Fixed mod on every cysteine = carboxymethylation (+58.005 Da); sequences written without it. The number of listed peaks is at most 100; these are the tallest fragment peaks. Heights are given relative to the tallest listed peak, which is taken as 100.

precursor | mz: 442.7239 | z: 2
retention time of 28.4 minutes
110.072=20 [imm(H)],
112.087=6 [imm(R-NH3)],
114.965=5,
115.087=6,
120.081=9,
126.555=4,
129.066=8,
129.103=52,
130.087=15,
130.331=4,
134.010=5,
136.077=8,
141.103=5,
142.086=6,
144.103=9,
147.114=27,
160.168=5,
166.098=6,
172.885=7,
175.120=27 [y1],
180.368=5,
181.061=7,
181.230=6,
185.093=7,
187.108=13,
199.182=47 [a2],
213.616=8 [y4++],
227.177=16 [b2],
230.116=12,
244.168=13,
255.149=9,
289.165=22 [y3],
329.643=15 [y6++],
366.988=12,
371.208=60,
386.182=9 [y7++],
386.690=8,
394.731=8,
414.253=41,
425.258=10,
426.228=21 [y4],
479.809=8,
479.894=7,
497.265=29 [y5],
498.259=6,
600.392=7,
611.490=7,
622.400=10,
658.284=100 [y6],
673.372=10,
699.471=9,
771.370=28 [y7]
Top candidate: ILCAHGGR (99%)
Elemental formula: C36H61N13O11S
Calculated monoisotopic mass: 883.4334 Da
Error: -0.2 ppm
Taxon: Homo sapiens
Observed mass: 883.433 Da

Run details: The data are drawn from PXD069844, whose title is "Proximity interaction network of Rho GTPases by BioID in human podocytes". The sample derives from Homo sapiens. Experimental condition: material: immortalized podocytes, streptavidin pulldown; treatment: BioID bait Cdc42; genotype: wild type. Protease for the digest: trypsin. Which instrument? Orbitrap Fusion.